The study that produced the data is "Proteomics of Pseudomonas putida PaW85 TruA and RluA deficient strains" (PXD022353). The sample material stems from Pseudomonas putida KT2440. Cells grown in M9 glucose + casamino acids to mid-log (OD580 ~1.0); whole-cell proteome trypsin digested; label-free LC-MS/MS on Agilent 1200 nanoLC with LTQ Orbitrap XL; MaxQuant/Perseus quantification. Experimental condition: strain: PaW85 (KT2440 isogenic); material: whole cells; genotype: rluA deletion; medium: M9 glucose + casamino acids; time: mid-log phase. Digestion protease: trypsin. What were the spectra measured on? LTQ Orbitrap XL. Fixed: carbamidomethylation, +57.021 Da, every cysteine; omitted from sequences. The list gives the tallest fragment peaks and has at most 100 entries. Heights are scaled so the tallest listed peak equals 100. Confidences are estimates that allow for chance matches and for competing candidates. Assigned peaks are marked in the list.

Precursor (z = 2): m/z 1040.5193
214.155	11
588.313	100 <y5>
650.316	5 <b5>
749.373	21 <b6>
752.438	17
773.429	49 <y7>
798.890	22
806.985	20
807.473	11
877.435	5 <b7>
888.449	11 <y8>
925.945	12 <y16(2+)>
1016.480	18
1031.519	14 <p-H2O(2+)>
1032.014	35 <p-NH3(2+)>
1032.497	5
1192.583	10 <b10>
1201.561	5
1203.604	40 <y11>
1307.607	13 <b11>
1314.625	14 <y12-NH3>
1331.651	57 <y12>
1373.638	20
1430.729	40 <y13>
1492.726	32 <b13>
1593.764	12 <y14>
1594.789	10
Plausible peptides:
  TKEQYVQSEVDGKPTGWK	0.90
Modifications: none | Monoisotopic mass: 2079.0273 Da | Intensity explained: 77% | Backbone bonds with an ion: 8 of 17 | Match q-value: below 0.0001 | From protein: DNA topoisomerase 1 (topA, Q88KZ9) | Taxon: Pseudomonas putida